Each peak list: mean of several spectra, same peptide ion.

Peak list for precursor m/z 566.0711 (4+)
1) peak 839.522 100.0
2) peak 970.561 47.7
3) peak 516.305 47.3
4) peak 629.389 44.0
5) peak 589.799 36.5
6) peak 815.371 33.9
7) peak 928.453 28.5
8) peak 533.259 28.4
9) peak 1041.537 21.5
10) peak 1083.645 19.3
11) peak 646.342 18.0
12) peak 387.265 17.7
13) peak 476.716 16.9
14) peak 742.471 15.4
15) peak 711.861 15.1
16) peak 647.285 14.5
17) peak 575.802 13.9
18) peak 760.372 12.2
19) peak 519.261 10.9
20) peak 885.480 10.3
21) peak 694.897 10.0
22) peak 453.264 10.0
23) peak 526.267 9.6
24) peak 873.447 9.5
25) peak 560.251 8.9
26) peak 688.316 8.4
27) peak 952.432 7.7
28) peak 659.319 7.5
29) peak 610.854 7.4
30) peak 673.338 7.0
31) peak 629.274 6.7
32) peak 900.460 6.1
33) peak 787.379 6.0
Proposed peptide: IIGAHFFSPAHIMPLLEIVR
Chance of being right: 99%
Other possibilities: nothing close
Modifications: none
Chemical formula: C108H169N27O24S
Matched intensity: 65%
Bonds covered: 10 of 19
Ions assigned: 387.27 y3; 453.26 int PLLE; 516.31 y4; 589.80 b11(2+); 610.85 y10(2+); 629.39 y5; 646.34 b12(2+); 694.90 y12(2+); 711.86 b13(2+); 742.47 y6; 839.52 y7; 873.45 b8; 885.48 y15(2+); 970.56 y8; 1041.54 b10; 1083.65 y9

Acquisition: The sample is from Zea mays. Method used for fragmentation: CID.